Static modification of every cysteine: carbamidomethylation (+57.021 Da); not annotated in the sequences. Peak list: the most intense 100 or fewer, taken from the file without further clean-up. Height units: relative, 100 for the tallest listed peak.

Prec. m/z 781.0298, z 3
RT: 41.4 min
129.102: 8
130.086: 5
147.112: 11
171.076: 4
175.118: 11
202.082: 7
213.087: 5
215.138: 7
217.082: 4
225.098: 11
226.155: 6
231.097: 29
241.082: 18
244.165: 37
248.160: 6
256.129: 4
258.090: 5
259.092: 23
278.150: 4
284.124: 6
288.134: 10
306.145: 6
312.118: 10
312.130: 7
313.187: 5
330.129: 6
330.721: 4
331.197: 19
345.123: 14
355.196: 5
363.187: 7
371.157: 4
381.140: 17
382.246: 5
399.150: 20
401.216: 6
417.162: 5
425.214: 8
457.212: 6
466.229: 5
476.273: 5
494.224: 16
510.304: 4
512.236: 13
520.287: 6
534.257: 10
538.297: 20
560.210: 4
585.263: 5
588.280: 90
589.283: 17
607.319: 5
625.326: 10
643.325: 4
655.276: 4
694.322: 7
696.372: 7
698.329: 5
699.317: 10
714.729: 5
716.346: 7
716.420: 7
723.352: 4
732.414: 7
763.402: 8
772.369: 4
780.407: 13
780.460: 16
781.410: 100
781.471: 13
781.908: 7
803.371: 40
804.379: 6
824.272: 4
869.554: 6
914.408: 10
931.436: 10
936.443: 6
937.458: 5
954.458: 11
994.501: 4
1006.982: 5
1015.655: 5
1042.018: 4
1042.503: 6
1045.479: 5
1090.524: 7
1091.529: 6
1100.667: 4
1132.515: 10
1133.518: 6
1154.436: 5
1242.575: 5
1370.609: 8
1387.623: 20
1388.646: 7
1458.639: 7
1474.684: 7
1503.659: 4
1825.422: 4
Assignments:
147.112,y1+
244.165,y2+
331.197,y3+
588.280,y5+
716.346,y6+
803.371,y7+
931.436,y8+
1045.479,y9+
1132.515,y10+
1387.623,y13+
694.322,y13++
1474.684,y14+
1042.018,y20++
259.092,b2+
330.129,b3+
417.162,b4+
643.325,b6+
954.458,b9+
129.102,y1-H2O+
130.086,y1-NH3+
226.155,y2-H2O+
313.187,y3-H2O+
698.329,y6-H2O+
699.317,y6-NH3+
914.408,y8-NH3+
457.212,y8-H2O++
1370.609,y13-NH3+
241.082,b2-H2O+
312.118,b3-H2O+
399.150,b4-H2O+
512.236,b5-H2O+
625.326,b6-H2O+
425.214,b8-H2O++
936.443,b9-H2O+
1090.524,b11-H2O+
231.097,a2+
202.082,internal-SN
225.098,internal-SH
256.129,internal-PGT
258.090,internal-PC
312.130,internal-SHS
345.123,internal-PCS
585.263,internal-PGTSNQ
589.283,y5+ isotope
804.379,y7+ isotope
1091.529,b11-H2O+ isotope
1133.518,y10+ isotope
Likeliest peptide: EEASLLSHSPGTSNQSQPCSPK (confident, 99%)
Molecular formula: C95H153N29O38S
Monoisotopic mass: 2340.0652 Da
Matched intensity: 57%
Cleavages seen: 15 of 21
Organism: Homo sapiens
Neutral mass: 2340.068 Da
Residues the ladder does not order: S7-H8, P10-T12, P18-C19

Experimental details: The specimen is from Homo sapiens. The sample: clinical group: histologically normal; time: adult; material: CD8+ T cells; extract: SDS-PAGE gel protein fractionation; method: gel fractionation, LTQ Orbitrap Elite; fraction: 10. Protease: trypsin. Ion dissociation was performed by HCD.